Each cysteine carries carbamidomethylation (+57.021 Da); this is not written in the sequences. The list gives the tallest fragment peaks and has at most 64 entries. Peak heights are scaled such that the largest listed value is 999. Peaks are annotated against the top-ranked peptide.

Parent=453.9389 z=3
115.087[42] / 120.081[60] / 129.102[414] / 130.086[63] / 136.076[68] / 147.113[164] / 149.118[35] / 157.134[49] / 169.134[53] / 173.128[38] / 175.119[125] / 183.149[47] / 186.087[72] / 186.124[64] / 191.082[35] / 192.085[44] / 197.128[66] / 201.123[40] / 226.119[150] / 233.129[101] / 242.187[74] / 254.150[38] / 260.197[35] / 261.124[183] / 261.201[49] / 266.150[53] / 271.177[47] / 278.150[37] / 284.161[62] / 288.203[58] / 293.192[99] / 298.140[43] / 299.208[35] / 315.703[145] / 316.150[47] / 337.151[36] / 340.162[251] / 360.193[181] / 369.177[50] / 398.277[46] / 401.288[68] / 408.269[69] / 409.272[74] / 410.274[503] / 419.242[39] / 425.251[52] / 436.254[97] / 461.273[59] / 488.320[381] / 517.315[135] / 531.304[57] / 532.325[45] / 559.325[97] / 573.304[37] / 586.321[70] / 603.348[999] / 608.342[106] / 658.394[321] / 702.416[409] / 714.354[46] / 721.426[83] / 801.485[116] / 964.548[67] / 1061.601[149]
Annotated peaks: 603.348 [y5] | 702.416 [y6] | 488.320 [y4] | 658.394 [b6] | 261.124 [int PY] | 360.193 [int PYV] | 1061.601 [y9] | 175.119 [y1] | 801.485 [y7] | 233.129 [int PY-28] | 559.325 [b5] | 586.321 [y5-17] | 401.288 [y3] | 136.076 [imm Y] | 964.548 [y8] | 186.124 [int GK] | 288.203 [y2] | 531.304 [y9(2+)] | 271.177 [y2-17] | 316.150 [int N[+0.9840]SL] | 298.140 [int N[+0.9840]SL-18] | 201.123 [int SL] | 173.128 [int SL-28] | 299.208 [b3]
Candidate peptides: {"IGKPYVVN[+0.9840]SLIR": "99%"}
Modifications: deamidation on N8
Molecular formula: C63H106N16O17
Calculated mass: 1358.7922 Da
Precursor mass error: +2.0 ppm
Cleavages seen: 9 of 11
Measured neutral mass: 1358.795 Da

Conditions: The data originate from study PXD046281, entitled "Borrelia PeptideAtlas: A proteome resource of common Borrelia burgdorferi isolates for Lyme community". The sample under study is from Borreliella burgdorferi. Sample details: run type: fraction series; strain: B31-5A4; extract: total proteome, high pH reversed-phase fractionation; fraction: fraction 11.